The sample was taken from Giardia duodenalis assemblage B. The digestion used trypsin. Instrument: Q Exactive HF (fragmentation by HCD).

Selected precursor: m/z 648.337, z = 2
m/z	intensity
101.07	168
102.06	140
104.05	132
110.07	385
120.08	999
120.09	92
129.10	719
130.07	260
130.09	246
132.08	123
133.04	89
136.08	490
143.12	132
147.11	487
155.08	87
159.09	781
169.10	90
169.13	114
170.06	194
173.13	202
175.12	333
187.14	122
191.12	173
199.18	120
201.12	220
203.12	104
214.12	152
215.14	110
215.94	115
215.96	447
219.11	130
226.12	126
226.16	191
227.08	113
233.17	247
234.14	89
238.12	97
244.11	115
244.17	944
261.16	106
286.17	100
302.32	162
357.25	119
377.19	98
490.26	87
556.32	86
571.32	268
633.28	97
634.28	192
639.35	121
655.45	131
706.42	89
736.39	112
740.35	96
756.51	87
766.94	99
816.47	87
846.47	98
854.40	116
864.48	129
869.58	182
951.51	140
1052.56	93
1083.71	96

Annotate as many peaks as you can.
y_1-18: 129.10
y_1-17: 130.09
Y immonium: 136.08
y_1: 147.11
W immonium: 159.09
y_2-18: 226.16
b_2: 244.11
y_2: 244.17
y_3: 357.25
y_6: 706.42
y_8-18: 846.47
y_8: 864.48
y_9: 951.51
y_10: 1052.56

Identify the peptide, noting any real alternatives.
WGTSGTYSVIPK
Estimated probability: 99%

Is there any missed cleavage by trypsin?
No site was missed.

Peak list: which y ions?
y1, y2, y3, y6, y8, y9 and y10.

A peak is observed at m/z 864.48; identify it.
You are looking at y_8 at m/z 864.48, which corresponds to the last 8 residues (GTYSVIPK), charge 1+.